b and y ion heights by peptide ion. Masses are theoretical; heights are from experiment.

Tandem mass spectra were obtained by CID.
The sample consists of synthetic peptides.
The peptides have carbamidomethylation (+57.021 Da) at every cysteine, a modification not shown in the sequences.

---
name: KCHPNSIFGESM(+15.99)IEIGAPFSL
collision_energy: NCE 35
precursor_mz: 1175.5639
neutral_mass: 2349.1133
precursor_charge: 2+
peak_mz: [366.202, 426.192, 463.255, 523.245, 534.292, 591.314, 629.288, 637.287, 704.398, 724.320, 759.347, 823.869, 833.440, 837.404, 880.411, 908.921, 944.440, 946.524, 984.472, 992.966, 1031.501, 1041.493, 1066.501, 1093.560, 1110.017, 1111.516, 1170.536, 1180.592]
I: [2, 7, 59, 1, 9, 9, 2, 4, 22, 2, 5, 6, 12, 22, 13, 10, 100, 6, 29, 8, 8, 11, 33, 7, 64, 12, 1, 1]
ann: ["y3", "b3", "y4", "b4", "y5", "y6", "b11²⁺", "b5", "y7", "b6", "b13²⁺", "b14²⁺", "y8", "b7", "b15²⁺", "b16²⁺", "b17²⁺", "y9", "b8", "b18²⁺", "y19²⁺", "b9", "b19²⁺", "y10", "b20²⁺", "y20²⁺", "b10", "y11"]

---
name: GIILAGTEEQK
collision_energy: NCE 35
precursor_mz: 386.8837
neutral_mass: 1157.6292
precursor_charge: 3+
peak_mz: [138.089, 147.113, 171.113, 202.611, 267.132, 275.171, 284.197, 346.167, 381.685, 404.214, 438.227, 468.318, 494.769, 525.340, 533.257, 551.311, 626.387, 634.304, 691.326, 755.430, 884.472]
I: [1, 24, 1, 2, 11, 34, 3, 2, 2, 57, 2, 1, 4, 1, 100, 3, 28, 1, 1, 6, 4]
ann: ["y2²⁺", "y1", "b2", "y3²⁺", "y4²⁺", "y2", "b3", "y6²⁺", "y7²⁺", "y3", "y8²⁺", "b5", "y9²⁺", "b6", "y4", "y10²⁺", "b7", "y5", "y6", "b8", "b9"]

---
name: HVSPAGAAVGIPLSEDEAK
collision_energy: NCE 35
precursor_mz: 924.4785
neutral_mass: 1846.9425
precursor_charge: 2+
peak_mz: [324.167, 347.193, 395.714, 421.219, 424.225, 462.219, 492.257, 501.261, 529.293, 549.278, 579.306, 591.262, 620.315, 629.351, 678.294, 691.352, 714.372, 751.386, 762.899, 790.421, 791.378, 806.415, 815.907, 847.442, 851.426, 855.949, 888.431, 960.526, 1001.515, 1058.536, 1157.605, 1170.663, 1228.642, 1257.695, 1299.679, 1356.701, 1386.738, 1427.738, 1501.765, 1524.790, 1611.822, 1630.807, 1701.844, 1710.891]
I: [5, 1, 1, 1, 1, 3, 2, 1, 1, 2, 1, 2, 7, 1, 8, 12, 1, 1, 5, 30, 11, 19, 1, 8, 2, 2, 100, 75, 7, 51, 18, 6, 17, 2, 5, 8, 4, 3, 5, 37, 46, 4, 2, 2]
ann: ["b3", "y3", "b9²⁺", "b4", "b10²⁺", "y4", "b5", "y9²⁺", "b12²⁺", "b6", "y11²⁺", "y5", "b7", "b14²⁺", "y6", "b8", "y15²⁺", "b16²⁺", "y16²⁺", "b9", "y7", "y17²⁺", "b17²⁺", "b10", "b18²⁺", "y18²⁺", "y8", "b11", "y9", "y10", "y11", "b13", "y12", "b14", "y13", "y14", "b15", "y15", "b16", "y16", "y17", "b17", "b18", "y18"]

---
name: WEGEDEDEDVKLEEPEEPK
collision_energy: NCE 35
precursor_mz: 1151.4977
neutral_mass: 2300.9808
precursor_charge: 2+
peak_mz: [373.151, 373.208, 502.193, 502.251, 549.787, 599.304, 599.322, 617.220, 656.835, 728.346, 746.263, 778.870, 843.391, 852.350, 857.389, 861.290, 900.876, 900.905, 970.473, 990.332, 1029.919, 1058.458, 1078.445, 1098.568, 1105.359, 1197.636, 1204.428, 1312.663, 1332.523, 1441.706, 1445.607, 1556.733, 1574.649, 1685.775, 1703.692, 1800.745, 1800.802, 1929.787, 1929.845, 1986.866]
I: [6, 6, 6, 6, 1, 100, 100, 11, 1, 50, 5, 3, 18, 1, 37, 22, 20, 20, 69, 6, 3, 10, 4, 71, 46, 74, 21, 23, 12, 35, 19, 22, 34, 22, 52, 9, 9, 7, 7, 2]
ann: ["b3", "y3", "b4", "y4", "y9²⁺", "y5", "y10²⁺", "b5", "y11²⁺", "y6", "b6", "y13²⁺", "y14²⁺", "b14²⁺", "y7", "b7", "b15²⁺", "y15²⁺", "y8", "b8", "b17²⁺", "y18²⁺", "b18²⁺", "y9", "b9", "y10", "b10", "y11", "b11", "y12", "b12", "y13", "b13", "y14", "b14", "b15", "y15", "b16", "y16", "y17"]

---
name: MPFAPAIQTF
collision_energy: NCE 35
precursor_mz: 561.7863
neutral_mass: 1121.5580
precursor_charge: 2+
peak_mz: [166.086, 229.101, 267.134, 376.169, 395.193, 508.277, 544.259, 579.314, 615.296, 676.366, 728.380, 747.404, 856.439, 894.472, 957.486, 991.525]
I: [27, 5, 39, 2, 2, 20, 100, 3, 18, 1, 4, 4, 35, 1, 53, 3]
ann: ["y1", "b2", "y2", "b3", "y3", "y4", "b5", "y5", "b6", "y6", "b7", "y7", "b8", "y8", "b9", "y9"]

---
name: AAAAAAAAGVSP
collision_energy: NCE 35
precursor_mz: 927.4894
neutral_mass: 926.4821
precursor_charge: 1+
peak_mz: [285.156, 356.193, 427.230, 430.230, 498.267, 501.267, 569.304, 572.304, 626.326, 643.341, 714.378, 725.394, 785.415, 812.426, 856.452]
I: [1, 1, 1, 1, 5, 1, 10, 1, 14, 1, 1, 91, 1, 100, 1]
ann: ["b4", "b5", "b6", "y5", "b7", "y6", "b8", "y7", "b9", "y8", "y9", "b10", "y10", "b11", "y11"]

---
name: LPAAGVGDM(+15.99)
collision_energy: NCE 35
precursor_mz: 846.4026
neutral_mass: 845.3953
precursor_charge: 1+
peak_mz: [281.080, 282.181, 338.102, 353.218, 410.240, 437.170, 494.192, 509.308, 565.229, 566.330, 636.266, 681.357, 733.319]
I: [4, 2, 10, 5, 10, 11, 29, 61, 36, 12, 15, 100, 27]
ann: ["y2", "b3", "y3", "b4", "b5", "y4", "y5", "b6", "y6", "b7", "y7", "b8", "y8"]

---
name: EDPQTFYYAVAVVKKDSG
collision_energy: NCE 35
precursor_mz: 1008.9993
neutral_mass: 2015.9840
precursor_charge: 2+
peak_mz: [342.130, 406.193, 470.188, 487.287, 534.288, 571.236, 633.357, 650.351, 718.304, 732.425, 774.409, 803.462, 806.406, 838.438, 870.454, 881.368, 886.965, 902.531, 927.967, 944.478, 971.483, 973.568, 1044.431, 1115.468, 1136.631, 1214.536, 1285.573, 1299.694, 1384.642, 1446.763, 1483.710, 1547.810, 1611.805, 1675.869, 1739.900, 1772.922, 1941.959]
I: [1, 3, 1, 1, 5, 1, 5, 1, 1, 5, 2, 6, 2, 1, 1, 2, 100, 4, 7, 5, 7, 7, 2, 2, 5, 2, 2, 7, 2, 4, 1, 2, 1, 1, 1, 1, 1]
ann: ["b3", "y4", "b4", "y10²⁺", "y5", "b5", "y6", "y12²⁺", "b6", "y7", "y14²⁺", "y8", "b14²⁺", "y15²⁺", "b15²⁺", "b7", "y16²⁺", "y9", "b16²⁺", "y17²⁺", "b17²⁺", "y10", "b8", "b9", "y11", "b10", "b11", "y12", "b12", "y13", "b13", "y14", "b14", "y15", "b15", "y16", "b17"]

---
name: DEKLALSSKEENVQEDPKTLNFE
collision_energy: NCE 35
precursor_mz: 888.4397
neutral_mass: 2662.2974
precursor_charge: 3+
peak_mz: [279.150, 295.129, 373.172, 376.203, 379.208, 409.172, 424.729, 482.243, 486.256, 522.256, 551.293, 557.293, 610.793, 615.814, 623.304, 660.328, 670.377, 672.836, 717.349, 722.370, 751.398, 757.409, 786.399, 844.441, 846.392, 848.451, 850.921, 908.434, 910.439, 953.955, 956.960, 963.478, 972.536, 997.471, 1021.008, 1054.013, 1071.532, 1089.532, 1092.521, 1101.579, 1128.074, 1146.074, 1185.095, 1210.121, 1220.579, 1230.621, 1258.629, 1319.648, 1344.664, 1433.691, 1443.733, 1562.733, 1571.791, 1691.776, 1700.834, 1815.861]
I: [1, 7, 4, 1, 1, 3, 2, 1, 8, 1, 1, 9, 1, 3, 2, 1, 18, 6, 1, 21, 3, 11, 28, 13, 3, 98, 45, 100, 6, 10, 2, 13, 5, 26, 6, 8, 4, 31, 15, 2, 15, 28, 53, 2, 10, 3, 19, 2, 2, 2, 10, 1, 1, 1, 1, 3]
ann: ["b5²⁺", "y2", "b3", "y6²⁺", "b7²⁺", "y3", "y7²⁺", "y8²⁺", "b4", "y4", "b10²⁺", "b5", "y10²⁺", "b11²⁺", "y5", "y11²⁺", "b6", "b12²⁺", "y12²⁺", "b13²⁺", "y6", "b7", "b14²⁺", "b8", "y14²⁺", "y7", "b15²⁺", "b16²⁺", "y15²⁺", "y16²⁺", "b17²⁺", "y8", "b9", "y17²⁺", "b18²⁺", "y18²⁺", "b19²⁺", "y19²⁺", "y9", "b10", "b20²⁺", "y20²⁺", "b21²⁺", "y21²⁺", "y10", "b11", "b22²⁺", "y11", "b12", "y12", "b13", "y13", "b14", "y14", "b15", "b16"]